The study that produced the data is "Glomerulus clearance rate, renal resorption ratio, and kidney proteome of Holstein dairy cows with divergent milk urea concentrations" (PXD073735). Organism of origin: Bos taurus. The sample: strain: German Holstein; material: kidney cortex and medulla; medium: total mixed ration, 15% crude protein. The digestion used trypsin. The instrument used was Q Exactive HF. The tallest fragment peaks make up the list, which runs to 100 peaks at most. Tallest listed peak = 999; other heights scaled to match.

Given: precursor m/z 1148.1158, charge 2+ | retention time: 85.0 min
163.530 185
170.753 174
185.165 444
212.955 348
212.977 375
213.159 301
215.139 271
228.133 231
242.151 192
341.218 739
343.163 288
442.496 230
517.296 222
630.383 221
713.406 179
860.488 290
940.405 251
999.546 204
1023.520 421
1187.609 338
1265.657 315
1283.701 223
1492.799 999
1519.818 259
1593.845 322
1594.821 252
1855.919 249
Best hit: VIQVDFTGGLEIYETIEAGLK - 0.90
Mods: none
Calculated monoisotopic mass: 2294.2046 Da
Error: +5.4 ppm
Explained intensity: 67%
Cleavages seen: 10 of 20
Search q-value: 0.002
Observed mass: 2294.217 Da
Order taken from the database: V1-I2, D5-F6, G8-L10, E11-I12, E14-T15, E17-K21
Interpreted peaks: 185.165: a2 | 213.159: b2 | 215.139: TI internal | 228.133: QV internal | 242.151: IQ internal | 341.218: b3 | 343.163: QVD internal | 517.296: y5 | 630.383: y6 | 713.406: y7-H2O | 860.488: y8 | 1023.520: y9 | 1265.657: y11 | 1492.799: y14 | 1593.845: y15 | 1855.919: y17